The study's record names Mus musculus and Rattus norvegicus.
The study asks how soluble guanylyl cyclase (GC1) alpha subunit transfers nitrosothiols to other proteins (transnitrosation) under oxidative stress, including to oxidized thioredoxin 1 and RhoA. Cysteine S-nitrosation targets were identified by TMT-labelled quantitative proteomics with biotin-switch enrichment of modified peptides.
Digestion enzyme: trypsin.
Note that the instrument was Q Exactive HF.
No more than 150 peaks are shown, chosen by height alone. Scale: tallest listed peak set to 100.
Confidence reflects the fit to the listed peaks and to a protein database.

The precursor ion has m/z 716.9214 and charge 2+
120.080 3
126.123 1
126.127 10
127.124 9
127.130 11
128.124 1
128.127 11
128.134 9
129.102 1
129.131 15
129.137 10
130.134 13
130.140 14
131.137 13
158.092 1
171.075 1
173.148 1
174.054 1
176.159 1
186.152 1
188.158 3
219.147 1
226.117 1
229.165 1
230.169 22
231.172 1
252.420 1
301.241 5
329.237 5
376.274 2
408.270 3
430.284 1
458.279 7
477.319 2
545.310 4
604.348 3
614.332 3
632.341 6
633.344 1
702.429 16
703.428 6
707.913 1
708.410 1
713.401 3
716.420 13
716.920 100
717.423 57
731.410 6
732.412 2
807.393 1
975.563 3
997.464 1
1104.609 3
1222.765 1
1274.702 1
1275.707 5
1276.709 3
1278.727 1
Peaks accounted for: 376.274 [y1+ +K[TMT6plex]], 477.319 [y2+ +T], 702.429 [y4+ +PQ], 975.563 [y7+ +SSV], 1104.609 [y8+ +E], 329.237 [b1+ +[TMT6plex]-V], 458.279 [b2+ +E], 545.310 [b3+ +S], 632.341 [b4+ +S], 731.410 [b5+ +V], 614.332 [b4-H2O+], 713.401 [b5-H2O+], 301.241 [a1+], 430.284 [a2+], 604.348 [a4+], 707.913 [precursor-H2O++], 716.920 [precursor++], 226.117 [internal PQ], 230.169 [whole tag], 126.123 [reporter ion], 126.127 [reporter ion], 127.124 [reporter ion], 127.130 [reporter ion], 128.124 [reporter ion], 128.127 [reporter ion], 128.134 [reporter ion], 129.131 [reporter ion], 129.137 [reporter ion], 130.134 [reporter ion], 130.140 [reporter ion], 131.137 [reporter ion], 231.172 [whole tag M+1], 633.344 [b4+ M+1], 703.428 [y4+ M+1], 708.410 [precursor-H2O++ M+1], 717.423 [precursor++ M+1], 732.412 [b5+ M+1]
First choice: [TMT6plex]-VESSVPQTK[TMT6plex], 0.99
Formula: C57[13C]8H111N13[15N]2O20; Monoisotopic mass: 1431.8339 Da; Mass error: -3.9 ppm; Bonds covered: 7 of 8; Measured neutral mass: 1431.828 Da